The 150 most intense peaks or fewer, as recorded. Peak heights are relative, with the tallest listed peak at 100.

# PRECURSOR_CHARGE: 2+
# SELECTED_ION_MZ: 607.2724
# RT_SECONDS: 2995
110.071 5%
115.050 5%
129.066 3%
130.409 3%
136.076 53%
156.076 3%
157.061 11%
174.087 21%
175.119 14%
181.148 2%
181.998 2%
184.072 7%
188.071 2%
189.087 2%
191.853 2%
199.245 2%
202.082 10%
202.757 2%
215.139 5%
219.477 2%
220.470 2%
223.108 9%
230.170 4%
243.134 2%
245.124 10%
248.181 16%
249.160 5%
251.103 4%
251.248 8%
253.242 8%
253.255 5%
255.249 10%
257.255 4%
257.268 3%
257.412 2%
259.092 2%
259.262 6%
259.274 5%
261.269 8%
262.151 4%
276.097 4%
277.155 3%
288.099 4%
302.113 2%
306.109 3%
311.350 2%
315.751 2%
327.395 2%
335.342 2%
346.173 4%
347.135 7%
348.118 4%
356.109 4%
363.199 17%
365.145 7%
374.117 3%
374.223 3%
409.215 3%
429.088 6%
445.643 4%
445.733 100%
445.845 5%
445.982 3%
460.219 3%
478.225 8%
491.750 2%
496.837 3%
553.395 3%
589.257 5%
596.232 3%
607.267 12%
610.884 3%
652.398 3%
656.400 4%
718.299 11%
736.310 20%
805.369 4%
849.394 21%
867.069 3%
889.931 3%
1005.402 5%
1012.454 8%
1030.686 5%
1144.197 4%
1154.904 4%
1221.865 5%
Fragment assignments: 175.12 is y1 +R, 262.15 is y2 +S, 363.20 is y3 +T, 849.39 is y7, 1012.45 is y8 +Y, 202.08 is b2 +NS, 365.15 is b3 +Y, 478.23 is b4 +L, 736.31 is b6 +EE, 245.12 is y2-NH3, 346.17 is y3-NH3, 184.07 is b2-H2O, 347.14 is b3-H2O, 348.12 is b3-NH3, 460.22 is b4-H2O, 589.26 is b5-H2O, 718.30 is b6-H2O, 174.09 is a2, 607.27 is p 2+, 356.11 is int EED-H2O, 374.12 is int EED, 136.08 is imm Y
Candidates:
* NSYLEEDTSR: 99%
Modified residues: none
Chemical formula: C49H76N14O22
Monoisotopic mass: 1212.5259 Da
Precursor mass error: +3.6 ppm
Share of listed intensity explained: 41%
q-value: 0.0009
Taxon: Cyprinodon variegatus
Measured neutral mass: 1212.530 Da
Order taken from the database: N1-S2

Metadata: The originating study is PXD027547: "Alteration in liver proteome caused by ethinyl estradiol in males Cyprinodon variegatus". Organism(s): Cyprinodon variegatus. Sample details: run type: fraction series; material: liver; sex: male; TMT mix: 5 ethinyl estradiol 100 ng/L pools and 5 solvent control (DMSO) pools; time: 7 days exposure. Protease used: trypsin. Tandem mass spectra were obtained on LTQ Orbitrap Elite.